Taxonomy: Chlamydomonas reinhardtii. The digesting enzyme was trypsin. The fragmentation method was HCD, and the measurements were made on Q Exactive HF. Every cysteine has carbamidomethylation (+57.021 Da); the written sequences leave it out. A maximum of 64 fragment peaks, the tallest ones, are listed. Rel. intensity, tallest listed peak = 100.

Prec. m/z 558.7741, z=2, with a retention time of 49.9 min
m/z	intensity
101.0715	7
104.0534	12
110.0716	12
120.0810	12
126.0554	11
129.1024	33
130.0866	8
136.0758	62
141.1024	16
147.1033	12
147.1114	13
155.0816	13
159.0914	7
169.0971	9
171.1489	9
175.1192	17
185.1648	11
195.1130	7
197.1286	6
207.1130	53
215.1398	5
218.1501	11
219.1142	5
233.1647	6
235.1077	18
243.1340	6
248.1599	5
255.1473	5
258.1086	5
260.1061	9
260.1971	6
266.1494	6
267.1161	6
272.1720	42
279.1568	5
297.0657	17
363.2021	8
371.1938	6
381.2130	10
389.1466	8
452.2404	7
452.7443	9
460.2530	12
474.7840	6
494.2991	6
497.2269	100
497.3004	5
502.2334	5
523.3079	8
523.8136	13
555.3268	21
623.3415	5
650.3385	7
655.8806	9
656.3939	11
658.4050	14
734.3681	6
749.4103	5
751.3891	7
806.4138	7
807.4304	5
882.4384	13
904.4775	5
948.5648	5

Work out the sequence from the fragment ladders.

Precursor m/z 558.7741 at 2+ works out to 1115.534 Da neutral mass.

Here is the y series, read from the C-terminus and starting from water plus a proton (19.018):
y1 147.1114: +128.0936 = K
y2 218.1501: +71.0387 = A
y3 381.2130: +163.0629 = Y
y4 494.2991: +113.0861 = L/I
y5 623.3415: +129.0424 = E
y6 751.3891: +128.0476 = Q
y7 882.4384: +131.0493 = M
The gap from the last y ion to the whole peptide (MH+) is 234.10, which corresponds to perhaps A + Y, or F + S, or H + P (order unknown)

The steps fix [gap 234.10]MQELYAK, where a mass stands for residues that they leave open. Leu and Ile weigh the same, so both are written L.

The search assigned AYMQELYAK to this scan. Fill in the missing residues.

The gap of 234.10 is AY, calculated 234.100.
The peptide's calculated mass is 1115.532 Da.

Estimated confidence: high
Peaks accounted for: 101.0715 = imm(Q), 104.0534 = imm(M), 129.1024 = y1-H2O, 130.0866 = y1-NH3, 136.0758 = imm(Y), 147.1114 = y1, 207.1130 = a2, 218.1501 = y2, 235.1077 = b2, 363.2021 = y3-H2O, 371.1938 = internal-QEL, 381.2130 = y3, 389.1466 = internal-MQE, 494.2991 = y4, 502.2334 = internal-MQEL, 623.3415 = y5, 734.3681 = y6-NH3, 751.3891 = y6, 882.4384 = y7